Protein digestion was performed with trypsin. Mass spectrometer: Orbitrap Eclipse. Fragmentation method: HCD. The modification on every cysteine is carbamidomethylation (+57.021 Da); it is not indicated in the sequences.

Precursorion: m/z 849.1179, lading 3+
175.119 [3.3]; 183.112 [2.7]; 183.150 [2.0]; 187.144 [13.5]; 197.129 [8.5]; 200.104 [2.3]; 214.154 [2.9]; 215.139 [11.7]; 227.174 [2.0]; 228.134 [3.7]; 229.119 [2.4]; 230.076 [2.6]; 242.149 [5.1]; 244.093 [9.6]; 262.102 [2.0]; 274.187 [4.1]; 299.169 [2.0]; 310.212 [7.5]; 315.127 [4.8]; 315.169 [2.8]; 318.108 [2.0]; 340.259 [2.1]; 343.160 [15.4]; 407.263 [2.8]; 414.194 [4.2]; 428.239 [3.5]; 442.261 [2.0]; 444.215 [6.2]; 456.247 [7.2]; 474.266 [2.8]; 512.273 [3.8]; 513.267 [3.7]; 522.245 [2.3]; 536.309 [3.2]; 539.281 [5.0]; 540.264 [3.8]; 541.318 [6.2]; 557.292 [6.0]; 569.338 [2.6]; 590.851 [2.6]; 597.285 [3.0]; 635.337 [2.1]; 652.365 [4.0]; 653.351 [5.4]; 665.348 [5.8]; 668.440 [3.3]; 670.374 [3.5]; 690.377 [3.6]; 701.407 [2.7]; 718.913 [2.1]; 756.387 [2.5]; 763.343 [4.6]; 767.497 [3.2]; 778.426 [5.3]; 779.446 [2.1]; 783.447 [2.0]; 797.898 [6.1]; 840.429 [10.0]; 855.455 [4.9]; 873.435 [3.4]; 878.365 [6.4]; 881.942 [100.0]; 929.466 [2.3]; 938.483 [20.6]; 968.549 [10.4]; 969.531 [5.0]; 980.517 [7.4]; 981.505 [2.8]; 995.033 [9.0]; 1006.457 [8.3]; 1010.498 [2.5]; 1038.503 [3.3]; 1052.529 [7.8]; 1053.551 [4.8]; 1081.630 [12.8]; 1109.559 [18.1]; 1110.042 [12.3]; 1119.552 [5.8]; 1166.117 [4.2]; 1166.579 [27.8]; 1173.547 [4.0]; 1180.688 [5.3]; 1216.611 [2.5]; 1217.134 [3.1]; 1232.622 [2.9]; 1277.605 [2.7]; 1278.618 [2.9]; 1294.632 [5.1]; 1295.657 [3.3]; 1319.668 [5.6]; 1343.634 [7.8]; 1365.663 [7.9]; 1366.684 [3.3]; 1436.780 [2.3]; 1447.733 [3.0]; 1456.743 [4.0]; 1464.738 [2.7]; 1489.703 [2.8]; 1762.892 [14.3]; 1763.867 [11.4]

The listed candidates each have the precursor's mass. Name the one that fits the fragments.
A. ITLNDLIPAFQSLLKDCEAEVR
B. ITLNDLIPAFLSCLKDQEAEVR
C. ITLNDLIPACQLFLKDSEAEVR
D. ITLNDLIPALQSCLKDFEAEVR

Candidate A. The counts of b and y ions that match are 24 for A, 18 for B, 17 for C and 17 for D.

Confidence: 0.99
What each peak is: 175.119 y1, 187.144 a2, 197.129 b2-H2O, 215.139 b2, 227.174 int LI, 228.134 int LN, 229.119 int DL, 230.076 int ND, 274.187 y2, 310.212 b3-H2O, 343.160 int LND, 442.261 b4, 456.247 int LNDL, 474.266 y4, 539.281 b5-H2O, 540.264 b5-NH3, 557.292 b5, 652.365 b6-H2O, 653.351 b6-NH3, 670.374 b6, 763.343 y6, 783.447 b7, 797.898 y13(2+), 873.435 y15-NH3(2+), 878.365 y7, 881.942 y15(2+), 929.466 y16-H2O(2+), 938.483 y16(2+), 995.033 y17(2+), 1006.457 y8, 1052.529 y18(2+), 1109.559 y19(2+), 1119.552 y9, 1166.117 y20(2+), 1216.611 y21(2+), 1232.622 y10, 1319.668 y11, 1447.733 y12, 1762.892 y15